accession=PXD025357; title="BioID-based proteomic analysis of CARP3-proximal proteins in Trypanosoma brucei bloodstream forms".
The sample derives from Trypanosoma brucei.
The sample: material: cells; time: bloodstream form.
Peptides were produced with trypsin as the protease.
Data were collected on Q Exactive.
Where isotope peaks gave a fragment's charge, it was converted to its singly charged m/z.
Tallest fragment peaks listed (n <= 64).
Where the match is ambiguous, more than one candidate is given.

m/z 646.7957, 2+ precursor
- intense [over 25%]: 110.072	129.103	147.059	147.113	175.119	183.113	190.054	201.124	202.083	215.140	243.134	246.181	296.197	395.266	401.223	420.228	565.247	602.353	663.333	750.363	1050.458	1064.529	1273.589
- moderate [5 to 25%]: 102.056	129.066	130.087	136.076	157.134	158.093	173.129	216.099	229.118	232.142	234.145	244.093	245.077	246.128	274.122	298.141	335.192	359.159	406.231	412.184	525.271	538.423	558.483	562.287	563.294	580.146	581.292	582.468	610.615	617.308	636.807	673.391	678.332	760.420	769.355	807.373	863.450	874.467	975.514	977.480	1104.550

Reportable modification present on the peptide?
None to report.

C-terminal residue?
Lysine, i.e. K.

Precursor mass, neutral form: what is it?
The m/z less the proton mass (1.00728), all multiplied by 2, is 1291.577 Da.

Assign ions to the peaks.
147.113 y1, 234.145 y2, 565.247 y5, 678.332 y6, 807.373 y7, 1050.458 y9, 243.134 b2, 129.103 y1-H2O, 130.087 y1-NH3, 274.122 y5-H2O(2+), 215.140 a2, 102.056 imm(E)

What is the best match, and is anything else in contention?
1. LENEELSDESK, near certain

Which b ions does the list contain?
b2.

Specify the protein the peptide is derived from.
2-oxoisovalerate dehydrogenase subunit alpha (Tb10.70.7550, Q38CH4), residues 195 to 205.